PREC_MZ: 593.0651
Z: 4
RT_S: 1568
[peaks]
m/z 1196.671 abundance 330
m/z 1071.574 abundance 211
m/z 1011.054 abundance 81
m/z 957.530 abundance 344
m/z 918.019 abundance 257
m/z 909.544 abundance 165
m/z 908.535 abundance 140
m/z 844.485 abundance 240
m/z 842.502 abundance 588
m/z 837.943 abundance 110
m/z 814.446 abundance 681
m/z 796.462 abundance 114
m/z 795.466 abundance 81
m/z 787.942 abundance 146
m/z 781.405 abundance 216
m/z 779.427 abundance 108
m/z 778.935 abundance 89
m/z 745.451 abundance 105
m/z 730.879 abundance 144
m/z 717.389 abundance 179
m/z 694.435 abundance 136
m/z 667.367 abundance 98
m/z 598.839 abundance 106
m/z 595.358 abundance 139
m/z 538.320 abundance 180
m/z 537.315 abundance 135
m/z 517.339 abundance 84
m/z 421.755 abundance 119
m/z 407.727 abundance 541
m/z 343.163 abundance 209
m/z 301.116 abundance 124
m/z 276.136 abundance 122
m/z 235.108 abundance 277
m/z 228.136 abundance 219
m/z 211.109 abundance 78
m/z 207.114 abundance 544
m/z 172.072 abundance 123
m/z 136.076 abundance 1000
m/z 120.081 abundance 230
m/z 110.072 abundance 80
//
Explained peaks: {"110.07": "immonium H", "120.08": "immonium F", "136.08": "immonium Y", "172.07": "internal NG", "207.11": "a2", "235.11": "b2", "301.12": "internal NGE", "407.73": "y7++", "598.84": "y11++", "667.37": "y12++", "717.39": "y6", "778.94": "y14-H2O++", "779.43": "y14-NH3++", "787.94": "y14++", "814.45": "y7", "844.49": "y15++", "918.02": "y16++", "1011.05": "y18++", "1196.67": "y11"}
Possible peptides:
1. YANGEFIQIHPTAIPGEDKLR	90%
Mods: none; Precursor mass error: +5.8 ppm; Neutral mass: 2368.231 Da

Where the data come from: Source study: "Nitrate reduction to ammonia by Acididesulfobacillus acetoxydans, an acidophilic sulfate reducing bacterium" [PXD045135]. The analysed material came from Acididesulfobacillus acetoxydans. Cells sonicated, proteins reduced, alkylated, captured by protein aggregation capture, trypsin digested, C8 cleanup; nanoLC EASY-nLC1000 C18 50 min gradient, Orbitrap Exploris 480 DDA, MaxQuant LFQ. Sample details: strain: DSM 29876; material: cells; medium: anoxic basal medium with glycerol and yeast extract; time: mid-exponential phase; treatment: nitrate as electron acceptor (20 mM nitrate). enzyme=trypsin. Recorded with HCD fragmentation (instrument: Orbitrap Exploris 480).